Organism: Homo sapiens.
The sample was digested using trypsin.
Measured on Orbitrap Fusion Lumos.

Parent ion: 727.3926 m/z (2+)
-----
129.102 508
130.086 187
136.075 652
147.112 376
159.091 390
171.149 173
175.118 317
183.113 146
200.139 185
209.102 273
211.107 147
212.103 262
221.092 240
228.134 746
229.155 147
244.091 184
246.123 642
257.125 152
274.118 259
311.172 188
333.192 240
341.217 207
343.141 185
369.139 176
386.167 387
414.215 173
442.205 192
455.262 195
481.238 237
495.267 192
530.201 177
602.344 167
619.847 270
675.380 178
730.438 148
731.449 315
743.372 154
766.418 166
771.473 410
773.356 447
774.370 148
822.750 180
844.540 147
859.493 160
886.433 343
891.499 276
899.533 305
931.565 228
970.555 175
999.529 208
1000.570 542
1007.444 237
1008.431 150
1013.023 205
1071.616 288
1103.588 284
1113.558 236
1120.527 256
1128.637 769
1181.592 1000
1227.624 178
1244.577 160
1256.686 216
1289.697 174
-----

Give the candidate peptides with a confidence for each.
INLNLIYDHNPK
Chance of being right: 99%

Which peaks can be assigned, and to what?
b2+ (228.134); imm(Y) (136.075); y1-H2O+ (129.102); y6+ (773.356); y1+ (147.112); y7+ (886.433); y9+ (1113.558); y8+ (999.529); b3+ (341.217); b4+ (455.262); y4+ (495.267); y1-NH3+ (130.086); a2+ (200.139); int(YDHN) (530.201); b2-NH3+ (211.107)
Probably co-isolated: VVQGATQGDVLVLR, 2+, precursor 727.92. Ions: y1+ (175.118); y7+ (771.473); y8+ (899.533); y9+ (1000.570); y10+ (1071.616); y11+ (1128.637); y12+ (1256.686)